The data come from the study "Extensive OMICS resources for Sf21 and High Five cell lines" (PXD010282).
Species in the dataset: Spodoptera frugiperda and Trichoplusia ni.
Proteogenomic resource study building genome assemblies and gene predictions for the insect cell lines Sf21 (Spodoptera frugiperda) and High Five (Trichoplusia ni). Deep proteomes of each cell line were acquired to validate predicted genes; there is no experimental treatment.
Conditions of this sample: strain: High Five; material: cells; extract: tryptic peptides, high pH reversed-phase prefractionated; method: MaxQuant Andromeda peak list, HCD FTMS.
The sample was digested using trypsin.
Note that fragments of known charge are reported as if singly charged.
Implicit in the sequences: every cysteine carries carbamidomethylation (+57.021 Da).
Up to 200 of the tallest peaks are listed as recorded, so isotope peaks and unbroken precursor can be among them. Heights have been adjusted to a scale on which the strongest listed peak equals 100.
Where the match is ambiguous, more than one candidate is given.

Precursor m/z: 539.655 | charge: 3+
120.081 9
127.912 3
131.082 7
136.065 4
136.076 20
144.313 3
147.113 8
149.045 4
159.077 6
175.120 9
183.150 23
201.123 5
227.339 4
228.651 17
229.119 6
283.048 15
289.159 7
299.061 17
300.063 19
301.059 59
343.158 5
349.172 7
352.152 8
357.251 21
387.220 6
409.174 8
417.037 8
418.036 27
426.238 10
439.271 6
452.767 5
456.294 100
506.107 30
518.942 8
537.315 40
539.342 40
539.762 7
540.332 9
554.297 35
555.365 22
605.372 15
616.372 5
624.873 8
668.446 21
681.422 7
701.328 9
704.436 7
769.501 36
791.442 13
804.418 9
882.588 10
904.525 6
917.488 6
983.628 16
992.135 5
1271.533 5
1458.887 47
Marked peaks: a2 131.082, b2 159.077, y1 175.120, y4++ 228.651, y4-NH3 439.271, y4 456.294, y5 555.365, y12-NH3++ 616.372, y12++ 624.873, y6 668.446, y13++ 681.422, y7 769.501, y8 882.588, y9 983.628, y14 1458.887
Possible identities: {"GTPIAGHTLTLVPALR": "99%"}
Mods: none
Calculated monoisotopic mass: 1615.9410 Da
Bonds covered: 10 of 15
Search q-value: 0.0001
Precursor neutral mass: 1615.943 Da